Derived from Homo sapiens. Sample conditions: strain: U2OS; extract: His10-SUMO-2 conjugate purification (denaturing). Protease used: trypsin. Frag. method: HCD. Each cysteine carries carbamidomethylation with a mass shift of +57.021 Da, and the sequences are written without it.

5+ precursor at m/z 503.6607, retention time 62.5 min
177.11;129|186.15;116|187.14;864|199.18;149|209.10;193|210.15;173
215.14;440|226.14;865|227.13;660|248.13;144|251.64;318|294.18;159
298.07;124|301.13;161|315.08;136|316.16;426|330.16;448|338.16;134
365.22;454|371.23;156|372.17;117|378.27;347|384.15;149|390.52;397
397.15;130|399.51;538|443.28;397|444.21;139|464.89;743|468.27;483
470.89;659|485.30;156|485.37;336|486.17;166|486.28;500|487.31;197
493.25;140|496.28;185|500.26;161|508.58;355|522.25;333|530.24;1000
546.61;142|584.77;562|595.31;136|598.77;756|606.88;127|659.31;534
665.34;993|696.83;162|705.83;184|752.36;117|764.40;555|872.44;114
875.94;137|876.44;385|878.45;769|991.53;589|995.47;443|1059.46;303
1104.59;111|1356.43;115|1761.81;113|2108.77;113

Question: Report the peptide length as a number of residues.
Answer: Residues: 21.

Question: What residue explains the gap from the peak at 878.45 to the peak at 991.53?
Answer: Between the peaks lies a gap of 113.08, matching leucine or isoleucine (L/I), for which the residue mass is 113.08.

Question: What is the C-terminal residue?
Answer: Lysine, K.

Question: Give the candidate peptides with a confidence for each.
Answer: M[Oxidation]RFAHIDGDHLTLLNVYHAFK (prob. 0.99)

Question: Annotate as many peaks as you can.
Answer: [(530.24, "b9 2+"), (665.34, "y5"), (187.14, "int. LT-CO"), (878.45, "y7"), (598.77, "b10 2+"), (470.89, "b12 3+"), (991.53, "y8"), (764.40, "y6"), (399.51, "b10 3+"), (659.31, "b5"), (365.22, "y3"), (330.16, "b5 2+"), (995.47, "b9-CH4SO"), (215.14, "int. LT"), (508.58, "b13 3+"), (522.25, "b4"), (251.64, "y4 2+"), (1059.46, "b9"), (209.10, "int. AH"), (496.28, "y8 2+"), (705.83, "b12 2+"), (696.83, "b12-H2O 2+"), (301.13, "int. YH"), (500.26, "prec-NH3 5+"), (294.18, "y2"), (444.21, "b7 2+"), (875.94, "b15 2+"), (595.31, "b5-CH4SO"), (372.17, "int. YHA")]

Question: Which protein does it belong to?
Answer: ATP-dependent RNA helicase DHX15 (DHX15, O43143), residues 615 to 635.

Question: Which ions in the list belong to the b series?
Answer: b4, b5, b7, b9, b10, b12, b13 and b15.